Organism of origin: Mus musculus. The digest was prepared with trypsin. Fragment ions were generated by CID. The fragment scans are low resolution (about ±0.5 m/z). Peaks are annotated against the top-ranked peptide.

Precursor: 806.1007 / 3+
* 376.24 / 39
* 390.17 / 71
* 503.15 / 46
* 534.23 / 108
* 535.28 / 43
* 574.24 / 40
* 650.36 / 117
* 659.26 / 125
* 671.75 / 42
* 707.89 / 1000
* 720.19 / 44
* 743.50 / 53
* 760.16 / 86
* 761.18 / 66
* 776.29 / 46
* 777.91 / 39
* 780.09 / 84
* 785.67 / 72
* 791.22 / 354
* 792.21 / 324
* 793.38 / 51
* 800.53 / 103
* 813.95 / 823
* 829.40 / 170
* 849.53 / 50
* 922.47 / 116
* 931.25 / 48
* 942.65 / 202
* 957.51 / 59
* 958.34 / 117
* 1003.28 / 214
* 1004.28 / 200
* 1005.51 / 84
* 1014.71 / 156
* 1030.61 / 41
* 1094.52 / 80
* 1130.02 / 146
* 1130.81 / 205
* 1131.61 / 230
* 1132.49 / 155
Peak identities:
376.24,y1
390.17,b1
503.15,b2
534.23,y3
535.28,y3 isotope
574.24,b3
650.36,b10^2
707.89,b11^2
720.19,y5
760.16,b5
791.22,y6
829.40,y14^2
922.47,y16^2
957.51,y17^2
1003.28,y8
Interpretation: [+229.1629]-C[+57.0215]IAGEVAIVRDPDAGEGTK[+229.1629]
Reliability: 0.99
Next best: none found
Precursor error: -1.3 ppm
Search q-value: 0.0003
Protein's organism: Mus musculus
Neutral mass: 2415.280 Da
Stretches of unproven order: G4-E5, V6-R10, P12-D13, G15-E16, G17-T18